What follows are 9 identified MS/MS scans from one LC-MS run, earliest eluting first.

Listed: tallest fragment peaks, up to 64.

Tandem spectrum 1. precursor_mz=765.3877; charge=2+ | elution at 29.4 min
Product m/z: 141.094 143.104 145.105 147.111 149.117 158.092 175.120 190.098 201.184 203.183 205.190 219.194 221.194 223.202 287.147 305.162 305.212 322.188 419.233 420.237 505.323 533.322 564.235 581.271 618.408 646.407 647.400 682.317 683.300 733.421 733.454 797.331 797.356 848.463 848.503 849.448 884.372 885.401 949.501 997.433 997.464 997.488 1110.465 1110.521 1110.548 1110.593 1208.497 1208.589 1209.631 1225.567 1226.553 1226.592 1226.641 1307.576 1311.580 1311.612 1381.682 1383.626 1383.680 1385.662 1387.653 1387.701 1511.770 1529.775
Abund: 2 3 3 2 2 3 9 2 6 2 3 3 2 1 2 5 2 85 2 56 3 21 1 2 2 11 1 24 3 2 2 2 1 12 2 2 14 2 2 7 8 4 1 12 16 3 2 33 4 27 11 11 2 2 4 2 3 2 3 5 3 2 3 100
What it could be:
  [iTRAQ8plex]-DIISDTSGDFR - 99%
Bond coverage: 8 of 10 | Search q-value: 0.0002
Marked peaks:
175.120  y1
322.188  y2
581.271  y5
682.317  y6
797.331  y7
884.372  y8
997.464  y9
1110.548  y10
420.237  b1
533.322  b2
646.407  b3
733.454  b4
848.463  b5
949.501  b6
1208.589  b9
158.092  y1-NH3
305.162  y2-NH3
564.235  y5-NH3
505.323  a2
618.408  a3
1529.775  parent
305.212  tag ion

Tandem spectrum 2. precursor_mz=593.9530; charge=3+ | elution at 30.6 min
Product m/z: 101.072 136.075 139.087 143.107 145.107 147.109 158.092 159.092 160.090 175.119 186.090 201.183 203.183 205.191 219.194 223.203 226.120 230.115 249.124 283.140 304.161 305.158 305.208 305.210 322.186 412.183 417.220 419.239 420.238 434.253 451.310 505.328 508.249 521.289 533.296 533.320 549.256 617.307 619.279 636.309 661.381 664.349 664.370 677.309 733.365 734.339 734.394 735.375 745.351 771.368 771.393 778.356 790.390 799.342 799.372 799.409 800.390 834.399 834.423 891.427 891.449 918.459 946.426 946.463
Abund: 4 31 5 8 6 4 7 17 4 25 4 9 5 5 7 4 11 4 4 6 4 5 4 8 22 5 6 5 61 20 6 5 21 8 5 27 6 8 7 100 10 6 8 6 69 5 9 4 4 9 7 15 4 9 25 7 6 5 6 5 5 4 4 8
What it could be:
  [iTRAQ8plex]-ESDYFTPQGEFR - 99%
Bond coverage: 10 of 11 | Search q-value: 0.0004
Marked peaks:
175.119  y1
322.186  y2
226.120  y3(2+)
508.249  y4
733.365  y6
834.399  y7
434.253  b1
521.289  b2
636.309  b3
799.372  b4
946.463  b5
158.092  y1-NH3
305.158  y2-NH3
619.279  y5-NH3
249.124  FT internal
283.140  PQG internal
412.183  YFT internal
101.072  immonium Q
136.075  immonium Y
305.210  tag ion

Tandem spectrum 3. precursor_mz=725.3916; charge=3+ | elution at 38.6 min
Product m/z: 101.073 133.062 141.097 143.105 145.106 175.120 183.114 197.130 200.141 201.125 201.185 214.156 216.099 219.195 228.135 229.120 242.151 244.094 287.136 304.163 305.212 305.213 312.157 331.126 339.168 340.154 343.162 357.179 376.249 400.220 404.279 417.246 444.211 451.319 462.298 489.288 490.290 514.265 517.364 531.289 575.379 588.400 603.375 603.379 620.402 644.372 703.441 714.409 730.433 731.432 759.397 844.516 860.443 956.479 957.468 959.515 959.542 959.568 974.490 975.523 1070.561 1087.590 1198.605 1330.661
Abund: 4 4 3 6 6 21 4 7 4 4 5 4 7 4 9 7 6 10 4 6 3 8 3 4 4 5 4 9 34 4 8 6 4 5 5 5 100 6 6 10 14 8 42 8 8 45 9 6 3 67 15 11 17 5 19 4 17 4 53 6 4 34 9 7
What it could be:
  [iTRAQ8plex]-ANLQIDQINTDLNLER - 99%
Bond coverage: 15 of 15 | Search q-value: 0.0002
Marked peaks:
175.120  y1
304.163  y2
417.246  y3
531.289  y4
644.372  y5
759.397  y6
860.443  y7
974.490  y8
1330.661  y11
376.249  b1
490.290  b2
603.375  b3
731.432  b4
844.516  b5
959.542  b6
1087.590  b7
287.136  y2-NH3
400.220  y3-NH3
514.265  y4-NH3
956.479  y8-H2O
957.468  y8-NH3
1198.605  y10-NH3
714.409  b4-NH3
1070.561  b7-NH3
462.298  a2
575.379  a3
703.441  a4
200.141  NL-CO internal
214.156  LQ-CO internal
216.099  NT internal
228.135  NL internal
242.151  LQ internal
244.094  DQ internal
331.126  NTD internal
343.162  DLN internal
444.211  INTD internal
305.212  tag ion

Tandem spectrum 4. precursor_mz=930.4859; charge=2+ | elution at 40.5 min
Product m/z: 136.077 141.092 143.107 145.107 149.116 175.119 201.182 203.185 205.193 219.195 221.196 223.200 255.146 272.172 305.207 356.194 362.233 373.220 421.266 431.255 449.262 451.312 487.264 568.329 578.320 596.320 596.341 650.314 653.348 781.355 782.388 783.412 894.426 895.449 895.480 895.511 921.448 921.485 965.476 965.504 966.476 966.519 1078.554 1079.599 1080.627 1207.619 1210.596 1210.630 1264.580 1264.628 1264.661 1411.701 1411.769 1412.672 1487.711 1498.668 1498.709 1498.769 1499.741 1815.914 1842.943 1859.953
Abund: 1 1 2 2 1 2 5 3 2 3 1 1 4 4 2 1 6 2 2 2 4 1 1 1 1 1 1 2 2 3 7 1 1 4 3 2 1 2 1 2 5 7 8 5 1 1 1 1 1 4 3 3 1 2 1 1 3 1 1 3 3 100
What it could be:
  [iTRAQ8plex]-GSFGELALMYNTPR - 90%
Bond coverage: 13 of 13 | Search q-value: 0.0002
Marked peaks:
175.119  y1
272.172  y2
373.220  y3
487.264  y4
650.314  y5
781.355  y6
965.476  y8
1078.554  y9
1207.619  y10
1264.628  y11
1411.701  y12
1498.709  y13
362.233  b1
449.262  b2
596.341  b3
653.348  b4
782.388  b5
895.480  b6
966.519  b7
1079.599  b8
1210.630  b9
255.146  y2-NH3
356.194  y3-NH3
431.255  b2-H2O
578.320  b3-H2O
421.266  a2
568.329  a3
921.485  parent-H2O(2+)
1859.953  parent
136.077  immonium Y

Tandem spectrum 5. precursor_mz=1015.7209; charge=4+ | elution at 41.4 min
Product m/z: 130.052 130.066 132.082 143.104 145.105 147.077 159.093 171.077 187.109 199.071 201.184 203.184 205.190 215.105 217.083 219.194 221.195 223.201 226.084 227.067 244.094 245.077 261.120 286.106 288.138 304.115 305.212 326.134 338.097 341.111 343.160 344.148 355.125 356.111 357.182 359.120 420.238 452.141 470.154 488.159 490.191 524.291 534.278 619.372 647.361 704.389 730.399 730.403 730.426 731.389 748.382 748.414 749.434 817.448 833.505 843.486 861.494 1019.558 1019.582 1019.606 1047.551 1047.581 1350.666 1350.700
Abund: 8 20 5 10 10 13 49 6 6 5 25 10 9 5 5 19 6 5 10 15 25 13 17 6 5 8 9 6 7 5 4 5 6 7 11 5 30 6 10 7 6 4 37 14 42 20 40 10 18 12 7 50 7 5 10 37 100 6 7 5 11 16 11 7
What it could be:
  [iTRAQ8plex]-DNLTLWTSDMQGDGEEQNK[iTRAQ8plex]EALQDVEDENQ - 90%
Bond coverage: 9 of 29 | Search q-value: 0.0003
Marked peaks:
147.077  y1
261.120  y2
420.238  b1
534.278  b2
647.361  b3
748.414  b4
861.494  b5
1047.581  b6
1350.700  b9
130.052  y1-NH3
244.094  y2-NH3
488.159  y4-NH3
730.403  b4-H2O
731.389  b4-NH3
843.486  b5-H2O
619.372  a3
833.505  a5
1019.582  a6
217.083  ED-CO internal
227.067  ED-H2O internal
245.077  ED internal
304.115  TSD internal
326.134  DVE-H2O internal
341.111  DEN-H2O internal
343.160  QDV internal
344.148  DVE internal
359.120  DEN internal
490.191  WTSD internal
159.093  immonium W
305.212  tag ion

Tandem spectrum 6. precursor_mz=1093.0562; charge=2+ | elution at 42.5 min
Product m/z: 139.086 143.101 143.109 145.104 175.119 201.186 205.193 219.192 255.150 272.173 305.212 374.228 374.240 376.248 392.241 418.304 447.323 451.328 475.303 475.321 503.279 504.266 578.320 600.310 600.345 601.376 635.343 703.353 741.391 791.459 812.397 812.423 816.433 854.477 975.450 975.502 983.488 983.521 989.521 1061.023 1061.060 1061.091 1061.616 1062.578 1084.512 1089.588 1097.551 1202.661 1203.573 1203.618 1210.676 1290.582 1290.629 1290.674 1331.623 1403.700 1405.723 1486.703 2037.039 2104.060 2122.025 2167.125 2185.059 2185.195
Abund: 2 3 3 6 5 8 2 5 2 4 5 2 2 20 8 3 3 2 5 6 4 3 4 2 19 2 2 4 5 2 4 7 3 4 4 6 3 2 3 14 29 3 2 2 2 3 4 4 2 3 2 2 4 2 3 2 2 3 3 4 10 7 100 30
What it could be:
  [iTRAQ8plex]-AVC[Carbamidomethyl]M[Oxidation]LSNTTAIAEAWAR - 90%
Bond coverage: 11 of 16 | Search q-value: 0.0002
Marked peaks:
175.119  y1
503.279  y4
703.353  y6
816.433  y7
1089.588  y10
1203.618  y11
1290.629  y12
1403.700  y13
376.248  b1
475.321  b2
635.343  b3
447.323  a2
1061.060  parent-CH4SO(2+)
305.212  tag ion

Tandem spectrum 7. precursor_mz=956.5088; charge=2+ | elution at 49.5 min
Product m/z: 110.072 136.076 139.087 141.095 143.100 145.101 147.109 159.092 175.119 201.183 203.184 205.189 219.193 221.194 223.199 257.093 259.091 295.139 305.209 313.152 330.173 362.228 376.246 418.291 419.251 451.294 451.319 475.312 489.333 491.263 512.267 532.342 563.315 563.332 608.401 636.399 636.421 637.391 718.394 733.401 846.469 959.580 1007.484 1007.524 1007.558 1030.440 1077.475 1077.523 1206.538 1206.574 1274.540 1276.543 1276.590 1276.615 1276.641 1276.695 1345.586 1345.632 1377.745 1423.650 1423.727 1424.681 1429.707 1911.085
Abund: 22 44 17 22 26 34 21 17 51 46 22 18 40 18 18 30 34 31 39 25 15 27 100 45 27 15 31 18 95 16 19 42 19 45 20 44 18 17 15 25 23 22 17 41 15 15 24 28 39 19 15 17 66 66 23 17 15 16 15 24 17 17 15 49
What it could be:
  [iTRAQ8plex]-ALFPGDSEIDQLFR - 90%
Bond coverage: 6 of 13 | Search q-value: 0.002
Marked peaks:
175.119  y1
563.332  y4
1007.524  y8
1276.615  y11
376.246  b1
489.333  b2
636.399  b3
608.401  a3

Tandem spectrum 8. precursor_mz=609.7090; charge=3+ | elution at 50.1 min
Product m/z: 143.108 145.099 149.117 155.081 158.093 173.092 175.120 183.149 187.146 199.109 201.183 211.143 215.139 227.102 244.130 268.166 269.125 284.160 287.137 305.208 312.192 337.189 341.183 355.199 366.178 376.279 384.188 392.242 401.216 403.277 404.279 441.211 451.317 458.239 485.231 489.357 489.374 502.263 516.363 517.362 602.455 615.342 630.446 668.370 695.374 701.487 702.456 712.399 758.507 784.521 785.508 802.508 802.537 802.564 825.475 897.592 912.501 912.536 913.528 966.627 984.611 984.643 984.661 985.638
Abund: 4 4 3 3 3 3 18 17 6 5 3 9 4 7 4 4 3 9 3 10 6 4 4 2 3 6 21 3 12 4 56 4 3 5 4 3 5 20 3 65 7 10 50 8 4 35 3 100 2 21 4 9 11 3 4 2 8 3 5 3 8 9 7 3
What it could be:
  [iTRAQ8plex]-VLLATLSIPITPER - 99%
Bond coverage: 12 of 13 | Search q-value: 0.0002
Marked peaks:
175.120  y1
401.216  y3
502.263  y4
615.342  y5
712.399  y6
825.475  y7
912.501  y8
404.279  b1
517.362  b2
630.446  b3
701.487  b4
802.537  b5
158.093  y1-NH3
287.137  y2-NH3
384.188  y3-NH3
485.231  y4-NH3
695.374  y6-NH3
784.521  b5-H2O
897.592  b6-H2O
984.643  b7-H2O
376.279  a1
489.374  a2
602.455  a3
155.081  AT-H2O internal
173.092  AT internal
183.149  IP-CO internal
199.109  TP internal
211.143  IP internal
215.139  TL internal
227.102  PE internal
312.192  PIT internal

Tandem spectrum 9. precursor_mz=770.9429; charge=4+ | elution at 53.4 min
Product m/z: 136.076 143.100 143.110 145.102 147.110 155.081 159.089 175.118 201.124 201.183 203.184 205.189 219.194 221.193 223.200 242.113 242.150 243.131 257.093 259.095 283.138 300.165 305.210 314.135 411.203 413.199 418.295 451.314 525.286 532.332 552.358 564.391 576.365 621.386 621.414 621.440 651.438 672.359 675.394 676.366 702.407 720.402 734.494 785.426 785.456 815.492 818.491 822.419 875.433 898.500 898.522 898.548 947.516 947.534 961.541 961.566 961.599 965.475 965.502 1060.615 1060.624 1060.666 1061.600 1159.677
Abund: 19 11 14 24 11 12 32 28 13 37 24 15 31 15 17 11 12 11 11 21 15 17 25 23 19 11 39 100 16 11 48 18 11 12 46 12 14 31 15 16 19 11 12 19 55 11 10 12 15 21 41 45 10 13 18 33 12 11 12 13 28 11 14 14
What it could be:
  [iTRAQ8plex]-LNTSIQVVLLSATMPTDVLEVTK[iTRAQ8plex] - 90%
Bond coverage: 9 of 22 | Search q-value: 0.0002
Marked peaks:
451.314  y1
552.358  y2
651.438  y3
961.541  y15(2+)
1060.615  y17(2+)
418.295  b1
532.332  b2
720.402  b4
961.566  b6
1060.624  b7
1159.677  b8
702.407  b4-H2O
815.492  b5-H2O
314.135  PTD internal
413.199  PTDV internal
305.210  tag ion

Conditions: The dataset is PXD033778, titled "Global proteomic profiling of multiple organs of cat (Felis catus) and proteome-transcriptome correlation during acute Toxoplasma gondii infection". The sample was sourced from Felis catus. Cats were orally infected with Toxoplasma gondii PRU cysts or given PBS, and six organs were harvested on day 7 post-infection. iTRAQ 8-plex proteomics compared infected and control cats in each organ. Sample details: time: 7 days post-infection. The proteins had been digested by trypsin. Analysis was carried out on TripleTOF 5600.